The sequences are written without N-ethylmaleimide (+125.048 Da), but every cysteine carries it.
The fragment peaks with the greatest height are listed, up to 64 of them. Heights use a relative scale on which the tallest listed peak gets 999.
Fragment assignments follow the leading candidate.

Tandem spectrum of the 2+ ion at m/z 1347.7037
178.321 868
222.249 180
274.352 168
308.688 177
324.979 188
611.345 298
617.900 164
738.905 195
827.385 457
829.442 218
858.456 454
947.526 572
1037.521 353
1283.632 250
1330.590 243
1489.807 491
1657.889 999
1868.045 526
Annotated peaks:
* 611.35 = y6
* 947.53 = y10
* 1489.81 = y16
* 1657.89 = y18
* 829.44 = y18²⁺
* 1868.05 = y20
* 827.39 = b10
* 1037.52 = b12
Putative peptide: AAGVEGAAEAPIPAPTATTAPAPAPAQPAK
Conf.: weak
Observed mass: 2693.393 Da

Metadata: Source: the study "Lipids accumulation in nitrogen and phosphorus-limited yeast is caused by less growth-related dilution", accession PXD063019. The study's record names Yarrowia lipolytica and Rhodotorula toruloides. The sample: strain: IFO0880; material: cells; method: label-free data-dependent acquisition, Orbitrap Fusion Lumos. The protease used was trypsin. Fragmentation method: HCD.